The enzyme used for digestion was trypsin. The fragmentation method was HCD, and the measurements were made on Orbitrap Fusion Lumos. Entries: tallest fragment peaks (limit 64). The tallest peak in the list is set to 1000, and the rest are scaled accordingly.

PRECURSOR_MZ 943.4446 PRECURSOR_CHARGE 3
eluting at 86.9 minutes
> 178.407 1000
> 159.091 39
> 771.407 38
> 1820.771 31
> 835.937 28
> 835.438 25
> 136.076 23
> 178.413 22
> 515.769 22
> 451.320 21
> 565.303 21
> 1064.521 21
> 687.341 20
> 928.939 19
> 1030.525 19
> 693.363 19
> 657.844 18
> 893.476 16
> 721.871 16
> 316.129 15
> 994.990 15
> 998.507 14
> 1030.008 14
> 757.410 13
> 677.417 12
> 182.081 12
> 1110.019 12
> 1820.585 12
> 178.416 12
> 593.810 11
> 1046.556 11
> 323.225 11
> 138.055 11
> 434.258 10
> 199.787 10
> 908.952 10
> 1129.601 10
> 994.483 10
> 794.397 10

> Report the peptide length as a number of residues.
Peptide length = 22 residues.

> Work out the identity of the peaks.
y1 at 182.081, b1 at 434.258, b4 at 794.397, b5 at 893.476, b6 at 1030.525, b6²⁺ at 515.769, b7 at 1129.601, b7²⁺ at 565.303, b8²⁺ at 593.810, b9²⁺ at 657.844, b10²⁺ at 693.363, b11²⁺ at 721.871, b12²⁺ at 771.407, b13²⁺ at 835.438, b14²⁺ at 908.952, b16²⁺ at 994.483, b17²⁺ at 1030.008, b18²⁺ at 1110.019, b15-NH3²⁺ at 928.939, imm Y at 136.076, imm W at 159.091, b13²⁺ M+1 at 835.937, b16²⁺ M+1 at 994.990

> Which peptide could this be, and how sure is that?
(+304.21)-EC(+57.02)ISVHVGQAGVQM(+15.99)GNAC(+57.02)WELY
Probability correct: 0.99
Also possible: none close

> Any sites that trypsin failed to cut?
Zero.